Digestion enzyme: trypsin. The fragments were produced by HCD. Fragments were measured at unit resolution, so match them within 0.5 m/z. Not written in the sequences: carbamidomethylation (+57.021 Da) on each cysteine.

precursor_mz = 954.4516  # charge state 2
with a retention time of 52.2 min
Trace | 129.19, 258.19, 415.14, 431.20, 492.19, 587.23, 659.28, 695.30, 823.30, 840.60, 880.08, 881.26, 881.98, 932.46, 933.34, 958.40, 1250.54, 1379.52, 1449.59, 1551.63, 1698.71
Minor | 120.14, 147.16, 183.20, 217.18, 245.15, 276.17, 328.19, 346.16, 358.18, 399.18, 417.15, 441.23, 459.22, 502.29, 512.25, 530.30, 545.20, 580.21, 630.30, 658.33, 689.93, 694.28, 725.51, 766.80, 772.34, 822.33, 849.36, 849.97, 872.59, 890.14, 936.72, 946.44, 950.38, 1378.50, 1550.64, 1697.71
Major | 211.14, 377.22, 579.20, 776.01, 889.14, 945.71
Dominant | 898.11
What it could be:
- LPFTAGANGEQKDSDTEK - 0.99
Theoretical neutral mass: 1906.8908 Da
Precursor mass error: -1.2 ppm
Matched intensity: 81%
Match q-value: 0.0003
Measured neutral mass: 1906.889 Da
Residues the ladder does not order: G9-E10
Fragment annotation: 120.14 (imm(F)), 129.19 (y1-H2O), 147.16 (y1), 183.20 (a2), 211.14 (b2), 258.19 (y2-H2O), 276.17 (y2), 358.18 (b3), 377.22 (y3), 431.20 (a4), 441.23 (b4-H2O), 459.22 (b4), 492.19 (y4), 502.29 (a5), 512.25 (b5-H2O), 530.30 (b5), 579.20 (y5), 580.21 (y5 isotope), 587.23 (b6), 630.30 (a7), 658.33 (b7), 689.93 (y13++), 694.28 (y6), 695.30 (y6 isotope), 725.51 (y14++), 772.34 (b8), 776.01 (y15++), 822.33 (y7), 823.30 (y7 isotope), 849.36 (y16++), 889.14 (y17-H2O++), 898.11 (y17++), 932.46 (y8-H2O), 933.34 (y8-NH3), 945.71 (precursor-H2O++), 946.44 (precursor-NH3++), 950.38 (y8), 958.40 (b10), 1250.54 (y11), 1378.50 (y13), 1379.52 (y13 isotope), 1449.59 (y14), 1550.64 (y15), 1551.63 (y15 isotope), 1697.71 (y16), 1698.71 (y16 isotope)